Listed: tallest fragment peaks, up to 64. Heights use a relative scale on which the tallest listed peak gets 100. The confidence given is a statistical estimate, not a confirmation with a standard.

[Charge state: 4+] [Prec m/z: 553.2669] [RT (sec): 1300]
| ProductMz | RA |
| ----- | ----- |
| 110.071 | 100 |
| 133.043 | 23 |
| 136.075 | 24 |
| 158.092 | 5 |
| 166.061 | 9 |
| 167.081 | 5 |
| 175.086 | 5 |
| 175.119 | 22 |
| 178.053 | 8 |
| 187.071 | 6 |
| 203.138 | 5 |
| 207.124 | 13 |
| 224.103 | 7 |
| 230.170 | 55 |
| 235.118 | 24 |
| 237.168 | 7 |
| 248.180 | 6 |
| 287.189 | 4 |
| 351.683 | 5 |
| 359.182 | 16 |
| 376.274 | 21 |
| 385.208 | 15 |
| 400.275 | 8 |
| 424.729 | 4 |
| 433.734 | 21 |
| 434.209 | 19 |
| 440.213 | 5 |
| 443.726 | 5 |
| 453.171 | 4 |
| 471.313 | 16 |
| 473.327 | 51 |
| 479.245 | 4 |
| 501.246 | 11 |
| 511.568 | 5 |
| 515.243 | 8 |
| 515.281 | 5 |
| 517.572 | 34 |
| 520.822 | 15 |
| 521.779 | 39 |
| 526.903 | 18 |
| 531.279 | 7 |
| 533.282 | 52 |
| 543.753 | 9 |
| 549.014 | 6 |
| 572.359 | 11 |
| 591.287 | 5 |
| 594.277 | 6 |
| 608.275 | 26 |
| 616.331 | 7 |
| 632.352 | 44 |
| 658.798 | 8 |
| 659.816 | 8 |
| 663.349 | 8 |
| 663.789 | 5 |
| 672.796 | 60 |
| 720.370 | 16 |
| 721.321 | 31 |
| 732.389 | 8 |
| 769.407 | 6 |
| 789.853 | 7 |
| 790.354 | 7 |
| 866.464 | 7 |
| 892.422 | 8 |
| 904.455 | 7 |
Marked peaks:
110.071  imm H
133.043  imm C(cam)
158.092  y1-NH3
175.119  y1
187.071  GE internal
207.124  PH-CO internal
230.170  intact tag
235.118  PH internal
287.189  b1
359.182  y2-H2O
385.208  y6++
400.275  b2
433.734  y7++
434.209  y3
440.213  y11+++
453.171  HGEE internal
471.313  b3
515.243  b7++
526.903  b12+++
533.282  y4
543.753  b8++
572.359  b4
591.287  y10++
608.275  b9++
632.352  y5
659.816  y11++
663.789  b10-H2O++
672.796  b10++
721.321  b11++
732.389  b5
769.407  y6
789.853  b12++
790.354  b12++ 13C
866.464  y7
892.422  b6
Proposed peptide: (+229.16)-GLATC(+57.02)C(+57.02)HGEEPHVVGW(+15.99)R (75%)
Precursor neutral mass: 2209.038 Da

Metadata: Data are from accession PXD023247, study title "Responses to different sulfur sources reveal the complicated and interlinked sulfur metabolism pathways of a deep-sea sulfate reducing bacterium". The sample analysed here came from Oceanidesulfovibrio marinus. Recorded for this sample: run type: fraction series; strain: CS1; material: cells. The digesting enzyme was trypsin. The mass spectrometer used was Q Exactive Plus, with HCD as the fragmentation method.